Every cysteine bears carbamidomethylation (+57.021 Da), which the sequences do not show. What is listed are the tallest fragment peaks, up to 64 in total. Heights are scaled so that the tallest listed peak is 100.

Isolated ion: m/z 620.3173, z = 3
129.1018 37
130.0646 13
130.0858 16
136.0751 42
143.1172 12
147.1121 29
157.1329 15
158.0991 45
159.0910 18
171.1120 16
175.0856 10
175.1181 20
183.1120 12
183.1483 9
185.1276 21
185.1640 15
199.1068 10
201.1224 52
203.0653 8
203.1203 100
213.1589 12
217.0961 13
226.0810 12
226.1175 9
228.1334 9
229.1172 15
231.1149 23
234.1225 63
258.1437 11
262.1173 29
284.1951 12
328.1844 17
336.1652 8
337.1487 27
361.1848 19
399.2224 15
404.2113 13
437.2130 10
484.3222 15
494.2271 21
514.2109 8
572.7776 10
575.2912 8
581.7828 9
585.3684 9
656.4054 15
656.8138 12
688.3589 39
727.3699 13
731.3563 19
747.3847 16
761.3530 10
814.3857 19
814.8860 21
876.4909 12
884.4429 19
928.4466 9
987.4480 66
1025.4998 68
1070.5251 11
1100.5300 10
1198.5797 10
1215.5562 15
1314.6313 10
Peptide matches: {"NFVAIVDLPEGEHQYK": "very strong"}
Modifications: none
Formula: C85H127N21O26
Mass error: +2.1 ppm
Bonds covered: 9 of 15
From protein: Protein kinase, AMP-activated, beta 1 non-catalytic subunit, b (PRKAB1, A0A671U447)
Location: 115-130
Peak annotations: 147.11 y1 | 575.29 y4 | 761.35 y6 | 987.45 y8 | 494.23 y8 2+ | 1100.53 y9 | 1215.56 y10 | 1314.63 y11 | 262.12 b2 | 361.18 b3 | 129.10 y1-H2O | 130.09 y1-NH3 | 234.12 a2 | 284.20 int. VAI | 328.18 int. IVD | 399.22 int. AIVD | 136.08 imm(Y)
Looks chimeric with: MVSDINGAWHTLEGAEK, 3+, precursor 619.96. Ions: 231.11 b2 | 404.21 y4 | 747.38 y7 | 884.44 y8 | 1070.53 y9 | 1198.58 y11

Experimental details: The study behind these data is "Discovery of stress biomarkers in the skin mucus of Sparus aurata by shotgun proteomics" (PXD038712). organism=Sparus aurata. Gilthead seabream were exposed to mild and more intense levels of different stressors (overcrowding, repeated net-handling, hypoxia) in triplicate tanks, with four fish per tank sampled. Skin mucus proteomes were profiled by shotgun proteomics to find minimally invasive stress biomarkers and stress-related pathway changes. Sample details: material: skin mucus; treatment: hypoxia. The peptides come from proteins digested with trypsin. Measurements were performed with Q Exactive as the instrument.